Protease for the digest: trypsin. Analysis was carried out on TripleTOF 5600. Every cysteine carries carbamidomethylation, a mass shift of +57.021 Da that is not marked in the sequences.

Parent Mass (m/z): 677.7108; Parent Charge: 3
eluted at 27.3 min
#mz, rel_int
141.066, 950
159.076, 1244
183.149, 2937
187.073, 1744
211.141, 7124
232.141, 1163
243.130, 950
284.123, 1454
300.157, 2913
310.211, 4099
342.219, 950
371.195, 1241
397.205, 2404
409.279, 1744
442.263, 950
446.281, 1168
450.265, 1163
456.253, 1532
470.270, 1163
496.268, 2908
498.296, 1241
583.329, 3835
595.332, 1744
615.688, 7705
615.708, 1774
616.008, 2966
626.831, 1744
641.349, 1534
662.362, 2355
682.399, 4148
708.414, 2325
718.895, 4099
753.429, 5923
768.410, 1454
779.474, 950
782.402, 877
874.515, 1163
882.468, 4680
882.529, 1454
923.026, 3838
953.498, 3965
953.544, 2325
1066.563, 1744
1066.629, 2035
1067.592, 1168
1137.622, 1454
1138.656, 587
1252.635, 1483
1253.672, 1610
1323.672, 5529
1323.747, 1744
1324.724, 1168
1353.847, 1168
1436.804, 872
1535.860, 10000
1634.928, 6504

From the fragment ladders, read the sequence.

From precursor m/z 677.7108 and charge 3+, the neutral mass comes to 2030.111 Da.

y ladder as read from the C-terminus, with water plus a proton (19.018) as the base:
y2 232.141: +213.123 = a gap, perhaps G + R, or N + V
y4 446.281: +214.140 = a gap, perhaps L/I + T
y5 583.329: +137.048 = H
y6 682.399: +99.070 = V
y7 753.429: +71.030 = A
y8 882.468: +129.039 = E
y9 953.498: +71.030 = A
y11 1137.622: +184.124 = a gap, perhaps A + L/I
y12 1252.635: +115.013 = D
y13 1323.672: +71.037 = A
From: last y ion; to: whole peptide (MH+); difference: 707.45 = a stretch of undetermined residues

The b ions, taken from the N-terminus, build up from a proton (1.007):
b ion 187.073: +186.066 = a gap, perhaps W, or A + D, or E + G
b ion 284.123: +97.050 = P
b ion 397.205: +113.082 = L/I
b ion 496.268: +99.063 = V
b ion 595.332: +99.064 = V
b ion 708.414: +113.082 = L/I

From these steps alone: [186.066 Da]PLVVLAD[184.124 Da]AEAVH[214.140 Da][213.123 Da]. I and L are not distinguished.

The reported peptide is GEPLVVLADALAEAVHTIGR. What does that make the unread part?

186.066: GE, 186.064 by calculation
184.124: AL, 184.121 by calculation
214.140: TI, 214.132 by calculation
213.123: GR, 213.123 by calculation
Whole peptide: calculated 2030.116 Da, measured 2030.111.

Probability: 0.99
Assignments: 1535.860 -> y(15) | 615.688 -> y(18)(3+) | 211.141 -> int. PL | 1634.928 -> y(16) | 753.429 -> y(7) | 1323.672 -> y(13) | 882.468 -> y(8) | 682.399 -> y(6) | 310.211 -> int. PLV | 718.895 -> y(14)(2+) | 953.498 -> y(9) | 923.026 -> y(18)(2+) | 583.329 -> y(5) | 183.149 -> int. PL-CO | 300.157 -> int. LAD | 496.268 -> b(5) | 397.205 -> b(4) | 662.362 -> y(13)(2+) | 708.414 -> b(7) | 1066.629 -> y(10) | 187.073 -> b(2) | 409.279 -> int. PLVV | 595.332 -> b(6) | 626.831 -> y(12)(2+) | 1252.635 -> y(12) | 284.123 -> b(3) | 768.410 -> y(15)(2+) | 1137.622 -> y(11) | 159.076 -> a(2) | 371.195 -> int. LADA | 446.281 -> y(4) | 232.141 -> y(2) | 874.515 -> y(17)(2+) | 779.474 -> b(8) | 1436.804 -> y(14)